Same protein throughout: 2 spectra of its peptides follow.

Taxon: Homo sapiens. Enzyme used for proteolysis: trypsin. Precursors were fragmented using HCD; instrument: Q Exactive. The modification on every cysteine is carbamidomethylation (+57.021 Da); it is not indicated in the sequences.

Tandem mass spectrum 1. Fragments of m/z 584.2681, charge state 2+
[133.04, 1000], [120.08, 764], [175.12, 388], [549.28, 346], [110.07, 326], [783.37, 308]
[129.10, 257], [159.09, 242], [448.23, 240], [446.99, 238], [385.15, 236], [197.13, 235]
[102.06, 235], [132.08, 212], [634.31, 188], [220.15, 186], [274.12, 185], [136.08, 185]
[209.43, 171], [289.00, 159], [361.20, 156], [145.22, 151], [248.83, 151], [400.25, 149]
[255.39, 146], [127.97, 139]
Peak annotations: 120.08 = imm F, 133.04 = imm C(cam), 159.09 = imm W, 175.12 = y1, 197.13 = a2, 274.12 = internal-SW, 361.20 = y2, 385.15 = b3, 448.23 = y3, 549.28 = y4, 783.37 = y6
Sequences that fit:
* (pyro)-QLCSFTSWR, 0.99

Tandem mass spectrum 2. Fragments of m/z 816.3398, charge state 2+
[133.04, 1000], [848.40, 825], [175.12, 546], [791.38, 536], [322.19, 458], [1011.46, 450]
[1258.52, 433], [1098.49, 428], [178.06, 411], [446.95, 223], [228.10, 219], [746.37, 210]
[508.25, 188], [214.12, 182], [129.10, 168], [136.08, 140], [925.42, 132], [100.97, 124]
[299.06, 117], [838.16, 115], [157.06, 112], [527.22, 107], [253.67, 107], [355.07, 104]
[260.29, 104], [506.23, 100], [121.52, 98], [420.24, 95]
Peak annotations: 133.04 = imm C(cam), 136.08 = imm Y, 175.12 = y1, 214.12 = b3, 322.19 = y2, 506.23 = y8 2+, 508.25 = y4, 791.38 = y6, 848.40 = y7, 1011.46 = y8, 1098.49 = y9, 1258.52 = y10
Sequences that fit:
* GGVCCSYGPWGEFR, 0.99

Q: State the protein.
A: Mucin-4 (MUC4, Q99102).